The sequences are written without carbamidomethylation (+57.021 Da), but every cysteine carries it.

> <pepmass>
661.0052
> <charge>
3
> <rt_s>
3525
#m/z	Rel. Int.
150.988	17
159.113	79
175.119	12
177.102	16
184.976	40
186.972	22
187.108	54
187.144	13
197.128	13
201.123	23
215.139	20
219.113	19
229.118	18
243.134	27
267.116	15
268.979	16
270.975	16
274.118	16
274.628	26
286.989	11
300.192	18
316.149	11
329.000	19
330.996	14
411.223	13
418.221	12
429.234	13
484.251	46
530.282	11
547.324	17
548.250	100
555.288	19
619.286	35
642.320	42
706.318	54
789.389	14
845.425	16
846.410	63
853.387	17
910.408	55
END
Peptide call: SVLETSIDLLGFSAPERM[Oxidation]
ID confidence: 0.99
Chemical formula: C86H141N21O30S | Monoisotopic mass: 1979.9874 Da | Precursor mass error: +3.2 ppm | Intensity explained: 73% | Bonds covered: 10 of 17 | Source protein: Arginine--tRNA ligase (argS, C7GC78) | Position in protein: 578-595 | Taxon: Roseburia intestinalis | Stretches of unproven order: S1-V2, S6-D8, P15-M18
Interpreted peaks: a2 (159.11), b2 (187.11), int. SI (201.12), int. LE-CO (215.14), int. ID (229.12), int. LE (243.13), y4 2+ (274.63), b3 (300.19), int. SID (316.15), b4-H2O (411.22), b4 (429.23), y4-CH4SO (484.25), b5 (530.28), y4 (548.25), y5-CH4SO (555.29), y5 (619.29), y6-CH4SO (642.32), y6 (706.32), y7-CH4SO (789.39), b8 (845.43), y8-CH4SO (846.41), y7 (853.39), y8 (910.41)

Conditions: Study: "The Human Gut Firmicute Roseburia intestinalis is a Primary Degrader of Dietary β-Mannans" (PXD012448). The analysed material came from Roseburia intestinalis L1-82. The study asks how the gut Firmicute Roseburia intestinalis degrades dietary β-mannans. Cultures grown on YCFA with glucose or acetylated galactoglucomannan (AcGGM) as sole carbon source were compared by label-free proteomics of gel-fractionated proteins. The sample: strain: L1-82; genome: PRJNA30005; medium: YCFA with 0.5% glucose; time: mid-exponential phase. Peptides were generated by digestion with trypsin. Note that the data were acquired on Q Exactive with HCD fragmentation.